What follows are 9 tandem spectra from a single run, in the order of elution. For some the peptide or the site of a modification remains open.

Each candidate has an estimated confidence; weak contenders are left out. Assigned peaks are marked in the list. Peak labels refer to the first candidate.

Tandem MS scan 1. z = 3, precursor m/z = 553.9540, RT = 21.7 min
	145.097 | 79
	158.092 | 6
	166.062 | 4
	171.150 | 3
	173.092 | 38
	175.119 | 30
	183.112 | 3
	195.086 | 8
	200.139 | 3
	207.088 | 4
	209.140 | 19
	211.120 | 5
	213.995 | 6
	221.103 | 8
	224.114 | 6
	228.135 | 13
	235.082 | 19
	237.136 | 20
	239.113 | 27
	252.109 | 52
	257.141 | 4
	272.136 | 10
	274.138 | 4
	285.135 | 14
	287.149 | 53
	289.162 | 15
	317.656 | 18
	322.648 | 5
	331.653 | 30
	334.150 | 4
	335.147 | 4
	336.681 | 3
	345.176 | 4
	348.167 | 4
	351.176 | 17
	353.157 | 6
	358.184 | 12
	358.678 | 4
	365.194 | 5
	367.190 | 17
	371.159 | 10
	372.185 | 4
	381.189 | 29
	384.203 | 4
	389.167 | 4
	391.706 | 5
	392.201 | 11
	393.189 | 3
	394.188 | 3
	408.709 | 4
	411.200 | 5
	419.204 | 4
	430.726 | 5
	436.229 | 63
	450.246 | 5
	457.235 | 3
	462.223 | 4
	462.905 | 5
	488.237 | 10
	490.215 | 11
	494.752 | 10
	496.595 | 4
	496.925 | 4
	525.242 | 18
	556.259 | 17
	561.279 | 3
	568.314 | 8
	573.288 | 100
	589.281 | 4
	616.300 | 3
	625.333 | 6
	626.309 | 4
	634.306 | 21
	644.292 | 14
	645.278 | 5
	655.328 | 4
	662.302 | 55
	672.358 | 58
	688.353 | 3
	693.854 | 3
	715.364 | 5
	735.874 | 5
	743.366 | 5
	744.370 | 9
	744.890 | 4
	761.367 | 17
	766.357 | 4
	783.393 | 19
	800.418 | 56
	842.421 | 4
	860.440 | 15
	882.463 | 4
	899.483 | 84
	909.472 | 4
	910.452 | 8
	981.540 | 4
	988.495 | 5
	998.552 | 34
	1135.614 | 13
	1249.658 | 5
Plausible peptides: unidentified

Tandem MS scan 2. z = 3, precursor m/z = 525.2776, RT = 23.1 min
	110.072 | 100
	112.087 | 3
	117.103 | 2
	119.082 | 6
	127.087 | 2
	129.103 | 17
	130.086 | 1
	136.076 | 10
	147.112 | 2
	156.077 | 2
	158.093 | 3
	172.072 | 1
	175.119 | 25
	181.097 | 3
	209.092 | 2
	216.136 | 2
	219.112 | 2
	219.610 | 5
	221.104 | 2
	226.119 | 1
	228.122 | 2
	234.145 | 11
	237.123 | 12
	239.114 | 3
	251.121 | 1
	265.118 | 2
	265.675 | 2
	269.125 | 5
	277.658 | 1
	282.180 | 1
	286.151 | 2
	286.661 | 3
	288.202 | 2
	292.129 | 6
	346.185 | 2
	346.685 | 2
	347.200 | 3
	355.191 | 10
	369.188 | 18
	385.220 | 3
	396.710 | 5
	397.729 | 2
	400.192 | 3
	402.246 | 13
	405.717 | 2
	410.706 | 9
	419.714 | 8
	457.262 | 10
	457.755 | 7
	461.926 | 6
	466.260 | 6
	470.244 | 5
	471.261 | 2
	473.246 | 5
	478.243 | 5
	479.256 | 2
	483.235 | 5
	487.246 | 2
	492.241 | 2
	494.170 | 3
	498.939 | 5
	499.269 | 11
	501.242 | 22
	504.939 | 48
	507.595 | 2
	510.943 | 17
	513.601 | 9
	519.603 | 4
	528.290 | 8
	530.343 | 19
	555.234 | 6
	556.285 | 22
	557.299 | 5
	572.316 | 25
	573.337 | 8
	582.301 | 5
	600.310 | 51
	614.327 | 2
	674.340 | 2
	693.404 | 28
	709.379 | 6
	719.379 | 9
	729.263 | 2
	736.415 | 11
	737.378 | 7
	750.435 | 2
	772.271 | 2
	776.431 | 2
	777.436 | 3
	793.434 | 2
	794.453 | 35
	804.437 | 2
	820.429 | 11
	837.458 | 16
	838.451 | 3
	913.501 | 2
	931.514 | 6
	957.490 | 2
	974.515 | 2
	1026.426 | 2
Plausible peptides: not identified

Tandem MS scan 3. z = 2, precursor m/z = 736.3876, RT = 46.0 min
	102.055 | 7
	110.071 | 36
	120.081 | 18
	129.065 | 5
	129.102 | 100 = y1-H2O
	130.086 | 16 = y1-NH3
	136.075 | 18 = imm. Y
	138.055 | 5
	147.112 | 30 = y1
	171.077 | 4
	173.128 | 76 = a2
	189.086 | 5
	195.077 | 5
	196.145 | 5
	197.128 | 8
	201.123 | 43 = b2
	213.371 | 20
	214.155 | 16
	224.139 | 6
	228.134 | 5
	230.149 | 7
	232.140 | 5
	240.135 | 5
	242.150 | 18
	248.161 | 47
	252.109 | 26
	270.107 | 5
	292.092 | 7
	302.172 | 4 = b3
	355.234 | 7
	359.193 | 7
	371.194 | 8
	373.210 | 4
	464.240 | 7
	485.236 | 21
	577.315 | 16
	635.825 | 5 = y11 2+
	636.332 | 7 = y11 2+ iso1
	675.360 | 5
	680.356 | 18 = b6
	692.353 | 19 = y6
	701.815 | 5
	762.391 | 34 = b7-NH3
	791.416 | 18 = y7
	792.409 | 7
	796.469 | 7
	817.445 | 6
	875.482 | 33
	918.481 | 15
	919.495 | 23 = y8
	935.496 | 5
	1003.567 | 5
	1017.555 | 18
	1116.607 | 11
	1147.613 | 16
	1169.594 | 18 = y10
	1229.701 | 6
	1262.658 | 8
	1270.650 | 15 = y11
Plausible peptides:
1. SLTYSKVC(+57.02)QSAVK selected as M+1 (prob. 98%)

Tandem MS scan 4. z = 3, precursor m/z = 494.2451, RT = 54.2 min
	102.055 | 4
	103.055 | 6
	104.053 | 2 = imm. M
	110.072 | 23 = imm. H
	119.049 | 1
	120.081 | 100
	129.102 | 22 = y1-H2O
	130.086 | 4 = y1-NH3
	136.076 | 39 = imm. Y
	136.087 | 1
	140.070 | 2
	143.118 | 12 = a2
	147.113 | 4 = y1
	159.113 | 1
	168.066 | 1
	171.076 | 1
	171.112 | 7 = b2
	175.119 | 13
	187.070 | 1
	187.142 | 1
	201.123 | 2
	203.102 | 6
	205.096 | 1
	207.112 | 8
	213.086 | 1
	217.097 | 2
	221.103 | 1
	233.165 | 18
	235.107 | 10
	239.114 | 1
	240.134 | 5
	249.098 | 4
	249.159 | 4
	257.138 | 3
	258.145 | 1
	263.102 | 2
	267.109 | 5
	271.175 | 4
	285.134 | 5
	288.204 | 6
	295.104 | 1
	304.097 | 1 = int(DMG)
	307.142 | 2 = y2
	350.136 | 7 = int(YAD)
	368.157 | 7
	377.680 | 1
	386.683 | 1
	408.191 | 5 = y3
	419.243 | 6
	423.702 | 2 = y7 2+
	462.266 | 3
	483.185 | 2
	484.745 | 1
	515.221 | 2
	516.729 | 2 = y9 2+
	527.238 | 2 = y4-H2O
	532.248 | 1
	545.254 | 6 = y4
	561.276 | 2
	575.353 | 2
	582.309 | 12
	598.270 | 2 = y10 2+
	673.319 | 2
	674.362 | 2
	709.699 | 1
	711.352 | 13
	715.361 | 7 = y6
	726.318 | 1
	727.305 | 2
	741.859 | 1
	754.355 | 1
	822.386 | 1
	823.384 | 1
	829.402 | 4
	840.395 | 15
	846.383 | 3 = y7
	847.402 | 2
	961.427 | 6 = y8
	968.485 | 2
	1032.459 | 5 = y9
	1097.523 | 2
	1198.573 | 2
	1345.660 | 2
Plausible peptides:
1. LGIYADMGLHTC(+57.02)K selected as M+2 (prob. 99%)

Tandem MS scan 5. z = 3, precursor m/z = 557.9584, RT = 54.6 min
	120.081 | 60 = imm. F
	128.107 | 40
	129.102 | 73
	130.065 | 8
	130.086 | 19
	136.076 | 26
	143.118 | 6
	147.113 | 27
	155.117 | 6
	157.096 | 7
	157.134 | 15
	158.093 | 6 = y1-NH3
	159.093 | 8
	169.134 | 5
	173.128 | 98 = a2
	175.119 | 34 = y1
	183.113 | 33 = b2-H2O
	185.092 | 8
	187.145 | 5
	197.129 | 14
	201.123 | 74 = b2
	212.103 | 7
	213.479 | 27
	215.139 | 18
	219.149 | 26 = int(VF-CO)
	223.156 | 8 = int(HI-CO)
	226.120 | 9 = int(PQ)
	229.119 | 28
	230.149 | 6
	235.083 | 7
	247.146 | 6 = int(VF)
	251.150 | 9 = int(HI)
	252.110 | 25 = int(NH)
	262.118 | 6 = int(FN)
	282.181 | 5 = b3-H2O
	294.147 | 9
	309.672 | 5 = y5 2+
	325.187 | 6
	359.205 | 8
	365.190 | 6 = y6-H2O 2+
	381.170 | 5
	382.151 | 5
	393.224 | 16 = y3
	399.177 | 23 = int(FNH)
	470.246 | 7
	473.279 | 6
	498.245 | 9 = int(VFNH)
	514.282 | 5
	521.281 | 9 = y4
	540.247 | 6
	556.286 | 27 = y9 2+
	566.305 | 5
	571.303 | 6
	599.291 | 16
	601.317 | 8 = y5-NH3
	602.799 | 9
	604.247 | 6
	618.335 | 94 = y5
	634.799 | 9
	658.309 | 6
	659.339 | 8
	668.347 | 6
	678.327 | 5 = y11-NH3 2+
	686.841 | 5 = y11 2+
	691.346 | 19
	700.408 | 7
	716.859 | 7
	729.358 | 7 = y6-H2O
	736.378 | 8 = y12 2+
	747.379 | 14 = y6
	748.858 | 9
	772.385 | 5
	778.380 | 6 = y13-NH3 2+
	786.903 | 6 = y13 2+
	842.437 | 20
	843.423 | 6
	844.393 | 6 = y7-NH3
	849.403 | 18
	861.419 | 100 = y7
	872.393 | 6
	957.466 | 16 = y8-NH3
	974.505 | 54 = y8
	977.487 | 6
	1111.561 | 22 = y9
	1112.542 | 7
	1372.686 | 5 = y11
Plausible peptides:
1. VTVFNHINEPQFAR (prob. 75%)

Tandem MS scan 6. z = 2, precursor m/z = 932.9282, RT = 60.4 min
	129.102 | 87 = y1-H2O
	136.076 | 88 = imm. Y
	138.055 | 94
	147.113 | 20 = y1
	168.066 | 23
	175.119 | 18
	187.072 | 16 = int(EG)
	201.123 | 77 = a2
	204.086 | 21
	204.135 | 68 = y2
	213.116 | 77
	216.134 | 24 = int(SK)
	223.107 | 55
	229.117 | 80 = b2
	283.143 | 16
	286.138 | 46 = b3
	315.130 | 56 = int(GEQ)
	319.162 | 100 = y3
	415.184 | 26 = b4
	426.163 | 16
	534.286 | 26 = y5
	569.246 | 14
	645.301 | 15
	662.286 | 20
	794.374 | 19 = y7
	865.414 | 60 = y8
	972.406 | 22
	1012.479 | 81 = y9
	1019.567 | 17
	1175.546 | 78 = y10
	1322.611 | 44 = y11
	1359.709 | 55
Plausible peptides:
1. VEGEQFYFAMESKN(+0.98)GK (prob. 99%)

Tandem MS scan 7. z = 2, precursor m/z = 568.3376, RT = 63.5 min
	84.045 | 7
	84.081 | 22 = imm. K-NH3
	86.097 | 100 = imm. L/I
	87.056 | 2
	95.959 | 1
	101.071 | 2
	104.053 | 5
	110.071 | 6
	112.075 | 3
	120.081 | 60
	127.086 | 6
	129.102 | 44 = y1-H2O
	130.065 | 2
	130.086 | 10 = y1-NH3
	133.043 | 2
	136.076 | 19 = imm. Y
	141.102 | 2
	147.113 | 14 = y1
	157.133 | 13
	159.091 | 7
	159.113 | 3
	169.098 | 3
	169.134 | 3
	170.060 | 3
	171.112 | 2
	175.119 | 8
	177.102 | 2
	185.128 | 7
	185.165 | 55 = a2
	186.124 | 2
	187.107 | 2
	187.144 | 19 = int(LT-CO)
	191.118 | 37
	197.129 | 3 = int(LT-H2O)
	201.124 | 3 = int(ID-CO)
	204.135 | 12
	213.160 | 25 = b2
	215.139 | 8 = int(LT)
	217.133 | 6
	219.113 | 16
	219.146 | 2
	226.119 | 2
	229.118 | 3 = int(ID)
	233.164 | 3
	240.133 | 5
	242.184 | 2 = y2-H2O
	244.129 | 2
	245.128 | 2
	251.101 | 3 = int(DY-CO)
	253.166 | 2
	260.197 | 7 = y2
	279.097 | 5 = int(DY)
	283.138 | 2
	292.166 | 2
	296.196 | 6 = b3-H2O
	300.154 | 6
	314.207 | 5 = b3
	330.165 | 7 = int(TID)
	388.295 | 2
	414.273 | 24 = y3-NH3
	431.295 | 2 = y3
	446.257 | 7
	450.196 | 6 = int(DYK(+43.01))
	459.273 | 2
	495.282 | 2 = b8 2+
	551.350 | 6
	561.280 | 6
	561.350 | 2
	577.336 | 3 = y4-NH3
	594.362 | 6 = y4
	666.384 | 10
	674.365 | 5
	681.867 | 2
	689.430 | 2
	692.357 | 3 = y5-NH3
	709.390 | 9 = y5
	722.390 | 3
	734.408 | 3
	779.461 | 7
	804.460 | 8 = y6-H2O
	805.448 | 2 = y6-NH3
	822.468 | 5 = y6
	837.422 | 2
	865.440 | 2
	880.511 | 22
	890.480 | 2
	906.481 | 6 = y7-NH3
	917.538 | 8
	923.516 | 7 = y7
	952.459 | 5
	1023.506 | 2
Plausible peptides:
1. VLTIDYK(+43.01)LK (prob. 90%)

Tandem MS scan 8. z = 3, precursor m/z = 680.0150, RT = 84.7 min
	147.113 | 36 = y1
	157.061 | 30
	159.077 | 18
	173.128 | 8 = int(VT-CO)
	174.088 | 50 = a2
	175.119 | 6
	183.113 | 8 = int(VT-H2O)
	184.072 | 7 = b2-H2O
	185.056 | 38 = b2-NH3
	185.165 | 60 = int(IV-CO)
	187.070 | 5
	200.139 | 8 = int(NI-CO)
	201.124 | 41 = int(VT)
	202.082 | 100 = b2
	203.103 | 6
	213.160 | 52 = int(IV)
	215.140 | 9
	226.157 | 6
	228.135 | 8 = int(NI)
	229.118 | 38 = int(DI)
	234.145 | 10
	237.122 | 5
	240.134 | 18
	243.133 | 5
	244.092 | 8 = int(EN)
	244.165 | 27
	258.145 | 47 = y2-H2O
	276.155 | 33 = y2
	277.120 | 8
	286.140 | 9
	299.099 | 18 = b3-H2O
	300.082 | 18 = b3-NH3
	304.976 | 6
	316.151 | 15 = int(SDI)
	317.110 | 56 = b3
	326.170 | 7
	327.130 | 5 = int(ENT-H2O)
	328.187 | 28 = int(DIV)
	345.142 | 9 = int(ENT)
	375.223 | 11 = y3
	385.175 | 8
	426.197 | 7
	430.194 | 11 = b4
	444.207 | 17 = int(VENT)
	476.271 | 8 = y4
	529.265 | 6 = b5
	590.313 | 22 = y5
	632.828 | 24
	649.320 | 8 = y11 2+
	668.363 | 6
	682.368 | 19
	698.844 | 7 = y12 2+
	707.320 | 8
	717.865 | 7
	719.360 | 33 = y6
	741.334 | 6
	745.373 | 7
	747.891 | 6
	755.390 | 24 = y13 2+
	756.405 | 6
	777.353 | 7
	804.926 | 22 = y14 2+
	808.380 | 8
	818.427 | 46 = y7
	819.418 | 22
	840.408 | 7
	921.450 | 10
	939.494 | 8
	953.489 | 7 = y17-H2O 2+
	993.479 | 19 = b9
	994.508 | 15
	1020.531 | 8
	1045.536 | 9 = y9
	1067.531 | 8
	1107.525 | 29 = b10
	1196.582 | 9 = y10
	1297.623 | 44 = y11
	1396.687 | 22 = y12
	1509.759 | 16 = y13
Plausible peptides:
1. NSDIVIVTENIVENTVEK and a sodium ion in place of a proton (+21.982 Da), position not fixed by the fragments (prob. 90%)

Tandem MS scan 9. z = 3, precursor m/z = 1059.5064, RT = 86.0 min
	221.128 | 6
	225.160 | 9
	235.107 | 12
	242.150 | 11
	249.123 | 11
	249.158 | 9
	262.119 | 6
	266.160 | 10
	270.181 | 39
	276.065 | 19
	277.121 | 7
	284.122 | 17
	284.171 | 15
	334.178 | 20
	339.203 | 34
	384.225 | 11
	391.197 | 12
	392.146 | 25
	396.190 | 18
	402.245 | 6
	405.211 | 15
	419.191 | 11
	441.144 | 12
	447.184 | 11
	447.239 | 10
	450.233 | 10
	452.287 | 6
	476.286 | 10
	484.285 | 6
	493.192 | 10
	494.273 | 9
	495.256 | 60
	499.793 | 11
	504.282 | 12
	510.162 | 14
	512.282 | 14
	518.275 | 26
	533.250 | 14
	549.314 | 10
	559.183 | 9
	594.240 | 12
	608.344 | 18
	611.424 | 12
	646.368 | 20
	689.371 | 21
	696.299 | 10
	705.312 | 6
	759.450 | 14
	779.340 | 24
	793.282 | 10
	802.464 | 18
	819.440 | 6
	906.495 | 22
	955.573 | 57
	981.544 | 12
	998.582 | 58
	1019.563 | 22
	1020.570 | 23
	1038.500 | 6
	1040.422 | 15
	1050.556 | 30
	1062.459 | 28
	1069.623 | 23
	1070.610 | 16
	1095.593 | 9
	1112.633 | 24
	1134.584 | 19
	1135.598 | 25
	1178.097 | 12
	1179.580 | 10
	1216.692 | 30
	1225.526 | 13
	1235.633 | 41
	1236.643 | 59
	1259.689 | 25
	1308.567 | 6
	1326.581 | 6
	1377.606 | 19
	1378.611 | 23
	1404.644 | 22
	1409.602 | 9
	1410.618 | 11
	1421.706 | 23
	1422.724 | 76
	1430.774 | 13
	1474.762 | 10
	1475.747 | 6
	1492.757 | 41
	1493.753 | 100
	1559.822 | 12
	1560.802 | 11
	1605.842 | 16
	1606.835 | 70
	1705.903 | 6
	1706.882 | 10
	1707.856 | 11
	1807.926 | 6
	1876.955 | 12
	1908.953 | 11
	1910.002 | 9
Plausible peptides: not identified

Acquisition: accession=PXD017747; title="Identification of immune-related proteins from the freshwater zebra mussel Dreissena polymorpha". Source species: Dreissena polymorpha. Peptides were generated by digestion with trypsin. The mass spectrometer was Q Exactive HF.